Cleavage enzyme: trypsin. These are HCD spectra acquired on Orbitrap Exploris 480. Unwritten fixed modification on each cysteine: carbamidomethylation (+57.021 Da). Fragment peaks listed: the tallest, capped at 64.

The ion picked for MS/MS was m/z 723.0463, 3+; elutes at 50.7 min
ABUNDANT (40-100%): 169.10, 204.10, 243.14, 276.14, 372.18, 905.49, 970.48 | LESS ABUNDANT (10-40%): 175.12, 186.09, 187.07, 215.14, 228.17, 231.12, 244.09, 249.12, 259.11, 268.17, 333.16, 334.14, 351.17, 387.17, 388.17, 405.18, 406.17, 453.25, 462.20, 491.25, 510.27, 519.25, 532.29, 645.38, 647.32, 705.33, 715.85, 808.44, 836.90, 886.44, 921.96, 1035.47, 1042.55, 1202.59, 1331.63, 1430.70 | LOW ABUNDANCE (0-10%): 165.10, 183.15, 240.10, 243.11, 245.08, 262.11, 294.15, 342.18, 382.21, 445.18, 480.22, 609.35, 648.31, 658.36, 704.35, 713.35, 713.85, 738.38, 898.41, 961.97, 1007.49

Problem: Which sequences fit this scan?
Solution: VKPAVNQVECHPYLTQQR
Reliability: 0.99
Close rivals: none close

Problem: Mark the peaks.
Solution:
175.12: y1
532.29: y4
645.38: y5
808.44: y6
905.49: y7
453.25: y7²⁺
1042.55: y8
1202.59: y9
1331.63: y10
1430.70: y11
715.85: y11²⁺
836.90: y13²⁺
886.44: y14²⁺
921.96: y15²⁺
970.48: y16²⁺
228.17: b2
961.97: y16-NH3²⁺
268.17: internal-PAV
342.18: internal-VNQ
382.21: internal-PAVN
510.27: internal-PAVNQ

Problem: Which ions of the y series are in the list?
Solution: y1, y4, y5, y6, y7, y8, y9, y10, y11, y13, y14, y15 and y16.

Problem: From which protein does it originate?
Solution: NADP-dependent oxidoreductase domain-containing protein (A0A8R2R3Z6), residues 1369 to 1386.

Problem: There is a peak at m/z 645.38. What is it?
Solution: Ion: y5. m/z: 645.38. Corresponds to the last 5 residues (LTQQR), charge 1+.

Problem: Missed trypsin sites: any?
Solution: Missed sites: 0.